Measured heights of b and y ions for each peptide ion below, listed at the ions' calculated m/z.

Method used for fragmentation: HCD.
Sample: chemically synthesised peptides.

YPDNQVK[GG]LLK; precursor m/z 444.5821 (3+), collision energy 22
147.1128 220 y1
260.1969 190 y2
261.1234 30 b2
308.2130 50 y4++
357.7473 40 y5++
373.2809 230 y3
376.1503 30 b3
478.7980 30 y7++
480.2327 50 b7++
490.1932 50 b4
536.3115 80 y8++
584.8379 999 y9++
593.3168 50 b9++
615.4188 739 y4
618.2518 519 b5
714.4872 110 y5
717.3203 150 b6
956.5887 10 y7
959.4581 30 b7
1071.6157 10 y8
1072.5422 20 b8

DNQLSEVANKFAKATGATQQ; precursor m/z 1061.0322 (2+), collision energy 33
147.0764 160 y1
230.0771 330 b2
275.1350 140 y2
358.1357 999 b3
376.1827 140 y3
447.2198 20 y4
471.2198 380 b4
504.2412 40 y5
558.2518 100 b5
605.2889 70 y6
659.3253 30 b12++
668.3544 10 y13++
676.3260 70 y7
687.2944 100 b6
786.3629 100 b7
804.4210 170 y8
809.4152 20 b15++
825.9259 30 y16++
837.9259 20 b16++
857.4000 50 b8
873.4445 30 b17++
875.4581 120 y9
882.4680 30 y17++
923.9683 20 b18++
946.4973 20 y18++
987.9976 50 b19++
1003.5187 30 y19++
1022.5266 140 y10
1150.6215 80 y11
1246.6062 60 b11
1264.6644 100 y12
1317.6433 60 b12
1335.7015 130 y13
1434.7699 40 y14
1445.7383 10 b13

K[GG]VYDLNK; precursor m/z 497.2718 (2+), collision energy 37
147.1128 460 y1
261.1557 579 y2
342.2136 100 b2
374.2398 350 y3
489.2667 270 y4
505.2769 60 b3
620.3038 90 b4
652.3301 999 y5
733.3879 80 b5
751.3985 380 y6

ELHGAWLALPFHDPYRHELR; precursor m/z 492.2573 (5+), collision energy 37
175.1190 130 y1
243.1339 20 b2
288.2030 280 y2
380.1928 70 b3
408.2074 150 y9+++
437.2143 60 b4
457.2302 40 y10+++
485.7645 999 y7++
489.5811 180 y11+++
508.2514 120 b5
527.2758 10 y12+++
543.2780 110 y8++
554.3045 80 y4
611.8074 300 y9++
685.3416 280 y10++
686.8617 20 b12++
694.3307 120 b6
733.8680 420 y11++
790.4100 40 y12++
807.4148 30 b7
825.9286 20 y13++
878.4519 20 b8
970.5217 70 y7

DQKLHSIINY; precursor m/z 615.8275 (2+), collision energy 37
182.0812 999 y1
244.0928 662 b2
296.1241 853 y2
311.6690 258 b5++
355.1850 618 b6++
372.1878 191 b3
411.7271 270 b7++
485.2718 584 b4
525.2905 56 b9++
622.3307 606 b5
709.3628 943 b6
822.4468 831 b7
935.5309 326 b8
987.5622 67 y8
1049.5739 90 b9

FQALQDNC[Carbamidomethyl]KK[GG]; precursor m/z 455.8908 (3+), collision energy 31
261.1557 160 y1
275.1443 20 y3++
276.1343 999 b2
332.1658 20 y4++
347.1714 619 b3
389.2507 160 y2
453.7085 70 y6++
460.2554 170 b4
510.2506 50 y7++
545.7691 20 y8++
549.2814 260 y3
588.3140 20 b5
663.3243 200 y4
778.3512 390 y5
906.4098 200 y6
1019.4938 30 y7

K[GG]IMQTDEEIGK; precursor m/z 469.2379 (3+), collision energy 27
147.1128 300 y1
204.1343 480 y2
317.2183 300 y3
356.2292 669 b2
358.6916 90 b5++
446.2609 300 y4
487.2697 549 b3
575.3035 709 y5
615.3283 440 b4
690.3304 819 y6
791.3781 999 y7
831.4029 90 b6
919.4367 240 y8

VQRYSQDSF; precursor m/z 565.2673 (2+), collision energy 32
166.0863 679 y1
228.1343 100 b2
253.1183 380 y2
317.6690 20 b5++
368.1452 20 y3
381.6983 40 b6++
384.2354 210 b3
439.2118 170 b7++
451.7038 20 y7++
482.7278 50 b8++
496.2038 10 y4
547.2987 120 b4
634.3307 220 b5
762.3893 390 b6
877.4163 999 b7
902.4003 250 y7
964.4483 320 b8
1030.4589 140 y8

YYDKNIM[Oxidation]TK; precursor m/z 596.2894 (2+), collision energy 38
147.1128 999 y1
248.1605 617 y2
327.1339 176 b2
375.7126 235 y6++
395.1959 793 y3
433.2260 176 y7++
442.1609 206 b3
508.2799 411 y4
514.7577 382 y8++
570.2559 59 b4
622.3229 617 y5
684.2988 323 b5
750.4178 411 y6
797.3828 147 b6
865.4448 940 y7
1028.5081 235 y8

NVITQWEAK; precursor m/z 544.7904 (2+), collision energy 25
147.1128 20 y1
214.1186 539 b2
218.1499 40 y2
327.2027 130 b3
347.1925 20 y3
428.2504 20 b4
438.2347 40 y7++
487.7689 10 y8++
533.2719 60 y4
661.3304 70 y5
762.3781 500 y6
875.4622 999 y7

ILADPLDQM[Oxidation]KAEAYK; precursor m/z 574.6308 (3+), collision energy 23
227.1754 210 b2
298.2125 20 b3
413.2395 30 b4
655.3265 350 y11++
712.8400 120 y12++
748.3585 999 y13++
804.9005 220 y14++

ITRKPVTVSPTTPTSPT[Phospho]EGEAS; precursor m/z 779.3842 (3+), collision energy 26
106.0499 110 y1
177.0870 320 y2
306.1296 40 y3
363.1510 40 y4
448.2898 90 b8++
491.8058 220 b9++
499.3351 40 b4
590.8561 180 b11++
641.3799 999 b12++
740.4301 270 b14++
770.2604 140 y7
783.9461 929 b15++
895.5724 110 b8
922.9795 50 b17++
982.6044 180 b9
987.5008 160 b18++
1016.0115 130 b19++
1055.3928 410 y10
1080.5328 470 b20++
1281.7526 50 b12

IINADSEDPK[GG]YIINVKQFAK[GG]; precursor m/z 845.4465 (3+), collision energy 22
227.1754 300 b2
261.1557 200 y1
332.1928 80 y2
341.2183 150 b3
412.2554 100 b4
479.2613 30 y3
527.2824 70 b5
531.3087 40 y8++
669.3824 30 y10++
735.4148 130 y5
737.3646 30 b12++
743.3570 50 b7
793.9067 40 b13++
834.4832 60 y6
838.9778 200 y12++
858.3840 70 b8
896.4912 90 y13++
900.4623 40 b15++
948.5261 160 y7
961.0125 80 y14++
1004.5286 180 y15++
1061.6102 150 y8
1062.0420 370 y16++
1097.5605 240 y17++
1102.0734 60 b18++
1137.5919 150 b19++
1154.5820 999 y18++
1174.6942 40 y9
1211.1240 90 y19++

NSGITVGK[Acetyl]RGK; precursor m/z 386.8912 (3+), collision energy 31
147.1128 50 y1
202.0822 80 b2
204.1343 20 y2
259.1037 10 b3
265.6741 10 y4++
294.1848 210 y5++
343.7190 260 y6++
360.2354 40 y3
394.2429 649 y7++
450.7849 140 y8++
479.2956 80 y9++
522.8116 60 y10++
530.3409 60 y4
587.3624 999 y5
686.4308 290 y6
787.4785 350 y7